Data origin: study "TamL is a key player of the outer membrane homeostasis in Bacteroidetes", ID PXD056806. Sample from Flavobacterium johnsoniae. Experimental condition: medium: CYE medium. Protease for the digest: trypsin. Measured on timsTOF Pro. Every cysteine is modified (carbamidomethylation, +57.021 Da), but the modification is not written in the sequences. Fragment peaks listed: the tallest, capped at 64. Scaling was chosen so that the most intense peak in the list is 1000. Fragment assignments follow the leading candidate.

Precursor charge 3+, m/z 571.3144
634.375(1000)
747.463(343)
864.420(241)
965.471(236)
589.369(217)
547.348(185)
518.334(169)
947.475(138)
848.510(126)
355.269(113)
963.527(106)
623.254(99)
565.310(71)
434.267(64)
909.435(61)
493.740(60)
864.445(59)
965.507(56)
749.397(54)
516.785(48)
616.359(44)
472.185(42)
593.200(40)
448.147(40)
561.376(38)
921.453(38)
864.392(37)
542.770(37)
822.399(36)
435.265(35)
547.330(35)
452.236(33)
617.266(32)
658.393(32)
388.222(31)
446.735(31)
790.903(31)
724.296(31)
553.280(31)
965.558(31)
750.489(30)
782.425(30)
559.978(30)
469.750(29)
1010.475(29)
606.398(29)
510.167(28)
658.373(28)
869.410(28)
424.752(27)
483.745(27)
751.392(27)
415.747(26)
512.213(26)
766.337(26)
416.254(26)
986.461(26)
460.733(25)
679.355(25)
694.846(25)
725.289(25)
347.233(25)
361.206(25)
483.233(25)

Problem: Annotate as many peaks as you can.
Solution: {"347.233": "y3+", "434.267": "y4+", "547.348": "y5+", "634.375": "y6+", "747.463": "y7+", "848.510": "y8+", "424.752": "y8++", "963.527": "y9+", "355.269": "b3+", "518.334": "b4+", "589.369": "b5+", "749.397": "b6+", "864.420": "b7+", "965.471": "b8+", "483.233": "b8++", "416.254": "y4-H2O+", "616.359": "y6-H2O+", "415.747": "y8-H2O++", "553.280": "y10-H2O++", "947.475": "b8-H2O+", "561.376": "a5+", "565.310": "prec-H2O+++", "448.147": "int(ACDT)", "510.167": "int(YACD)"}

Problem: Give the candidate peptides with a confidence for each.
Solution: KILYACDTLSLSSIK, probability 0.99

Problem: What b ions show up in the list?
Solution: b3, b4, b5, b6, b7 and b8.

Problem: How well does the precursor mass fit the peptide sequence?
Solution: With a calculated m/z of 571.3148, the error comes to -0.7 ppm.

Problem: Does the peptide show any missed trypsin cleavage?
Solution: Missed after K1; count 1.

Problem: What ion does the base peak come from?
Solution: The peak at m/z 634.375 is assigned to y6+, which represents the last 6 residues (SLSSIK), charge 1+.